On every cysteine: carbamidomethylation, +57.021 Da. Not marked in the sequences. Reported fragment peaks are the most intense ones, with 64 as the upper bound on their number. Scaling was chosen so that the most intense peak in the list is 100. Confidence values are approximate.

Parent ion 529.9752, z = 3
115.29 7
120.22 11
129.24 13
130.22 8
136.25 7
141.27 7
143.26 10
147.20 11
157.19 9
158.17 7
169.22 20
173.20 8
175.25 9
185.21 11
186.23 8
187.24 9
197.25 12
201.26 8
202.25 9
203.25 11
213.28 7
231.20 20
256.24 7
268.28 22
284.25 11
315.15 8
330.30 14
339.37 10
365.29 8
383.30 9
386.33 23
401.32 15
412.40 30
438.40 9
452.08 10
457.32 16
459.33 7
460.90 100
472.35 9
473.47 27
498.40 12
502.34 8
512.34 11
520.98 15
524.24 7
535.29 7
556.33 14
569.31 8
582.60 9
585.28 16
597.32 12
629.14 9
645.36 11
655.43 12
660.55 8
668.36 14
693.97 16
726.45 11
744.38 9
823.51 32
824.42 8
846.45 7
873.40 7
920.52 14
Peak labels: 147.20 is y1 | 386.33 is y4 | 457.32 is y5 | 556.33 is y6 | 655.43 is y7 | 726.45 is y8 | 823.51 is y9 | 412.40 is y9++ | 920.52 is y10 | 460.90 is y10++ | 744.38 is y16++ | 231.20 is b2 | 330.30 is b3 | 401.32 is b4 | 498.40 is b5 | 597.32 is b6 | 668.36 is b7 | 129.24 is y1-H2O | 383.30 is b8++ or b4-H2O | 524.24 is precursor-H2O+++ | 824.42 is y9 M+1
Likeliest peptide: TEVAPVAPPAVVAPAAK [confident]
PTMs: none
Theoretical neutral mass: 1586.9032 Da
Mass error: +0.4 ppm
Matched intensity: 48%
Cleavages seen: 14 of 16
Measured neutral mass: 1586.904 Da
Order taken from the database: P14-A16

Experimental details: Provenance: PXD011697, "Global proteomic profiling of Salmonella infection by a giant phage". The sample material stems from Salmonella phage SPN3US. Recorded for this sample: material: cells; medium: M9CA medium with glucose. The proteins underwent trypsin digestion. The experiment used Orbitrap Fusion Lumos as its mass spectrometer. Fragment tolerance: 0.5 m/z.